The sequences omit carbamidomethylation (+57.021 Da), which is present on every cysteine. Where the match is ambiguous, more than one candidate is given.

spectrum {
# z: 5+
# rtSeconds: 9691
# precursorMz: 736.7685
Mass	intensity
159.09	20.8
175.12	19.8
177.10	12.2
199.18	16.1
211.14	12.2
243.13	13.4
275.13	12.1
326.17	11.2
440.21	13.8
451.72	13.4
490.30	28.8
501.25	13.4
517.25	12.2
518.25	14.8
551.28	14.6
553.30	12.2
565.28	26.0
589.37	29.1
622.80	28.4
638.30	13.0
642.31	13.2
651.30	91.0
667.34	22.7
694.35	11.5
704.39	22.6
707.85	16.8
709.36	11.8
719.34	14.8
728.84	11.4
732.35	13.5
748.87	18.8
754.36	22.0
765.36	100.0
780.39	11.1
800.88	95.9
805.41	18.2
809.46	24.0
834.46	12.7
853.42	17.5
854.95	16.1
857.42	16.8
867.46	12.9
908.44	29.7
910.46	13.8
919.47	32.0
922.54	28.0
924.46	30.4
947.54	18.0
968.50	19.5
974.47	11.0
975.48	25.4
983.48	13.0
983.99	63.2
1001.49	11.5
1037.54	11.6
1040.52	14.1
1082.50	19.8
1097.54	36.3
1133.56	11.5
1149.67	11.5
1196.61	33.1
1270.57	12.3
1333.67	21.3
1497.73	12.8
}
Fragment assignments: 175.12 is y1 +R | 490.30 is y4 +TTI | 589.37 is y5 +V | 704.39 is y6 +D | 867.46 is y7 +Y | 968.50 is y8 +T | 1097.54 is y9 +E | 1196.61 is y10 +V | 1333.67 is y11 +H | 667.34 is y11²⁺ | 748.87 is y12²⁺ +Y | 805.41 is y13²⁺ +I | 854.95 is y14²⁺ +V | 919.47 is y15²⁺ +E | 983.99 is y16²⁺ +E | 1040.52 is y17²⁺ +I | 1133.56 is y19²⁺ +DA | 275.13 is b2 +HH | 517.25 is b4 +EL | 451.72 is b7²⁺ +HFT | 1001.49 is b8 +V | 501.25 is b8²⁺ | 565.28 is b9²⁺ +Q | 622.80 is b10²⁺ +D | 651.30 is b11²⁺ +G | 707.85 is b12²⁺ +I | 765.36 is b13²⁺ +D | 800.88 is b14²⁺ +A | 857.42 is b15²⁺ +I | 910.46 is y15-H2O²⁺ | 975.48 is y16-NH3²⁺ | 983.48 is b8-H2O | 243.13 is EL internal
Possible identities:
  HHELHFTVQDGIDAIEEVIYHVETYDVTTIR (99%)
Elemental formula: C165H247N43O53
Share of listed intensity explained: 65%
Stretches of unproven order: E3-L4, H5-T7, T28-I30

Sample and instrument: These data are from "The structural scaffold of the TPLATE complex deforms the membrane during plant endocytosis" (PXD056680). Source species: Arabidopsis thaliana. Proteins were digested with trypsin.